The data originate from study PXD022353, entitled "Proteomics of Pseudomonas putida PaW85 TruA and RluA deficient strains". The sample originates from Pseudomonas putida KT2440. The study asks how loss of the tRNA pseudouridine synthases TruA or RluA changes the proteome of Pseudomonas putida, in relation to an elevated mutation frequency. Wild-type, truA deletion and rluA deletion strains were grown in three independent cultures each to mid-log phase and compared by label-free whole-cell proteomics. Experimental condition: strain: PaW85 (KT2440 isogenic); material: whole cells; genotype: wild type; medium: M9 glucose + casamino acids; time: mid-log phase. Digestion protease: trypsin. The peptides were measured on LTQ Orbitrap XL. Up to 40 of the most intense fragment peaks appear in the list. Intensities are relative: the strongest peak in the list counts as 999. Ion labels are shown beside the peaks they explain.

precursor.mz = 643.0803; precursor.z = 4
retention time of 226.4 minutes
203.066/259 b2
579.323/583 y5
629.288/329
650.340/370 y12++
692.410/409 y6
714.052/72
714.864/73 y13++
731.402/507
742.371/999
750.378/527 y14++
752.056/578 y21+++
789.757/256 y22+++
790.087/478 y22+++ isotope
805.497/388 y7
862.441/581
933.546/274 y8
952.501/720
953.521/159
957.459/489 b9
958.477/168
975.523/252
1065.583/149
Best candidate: SDLDALRDAIAEGDGHQLLGVFTR
Probability: 0.90
Runners-up: none in contention
Molecular formula: C110H177N33O38
Precursor mass error: -0.4 ppm
Explained intensity: 54%
Bond coverage: 10 of 23
Species: Pseudomonas putida
Measured neutral mass: 2568.292 Da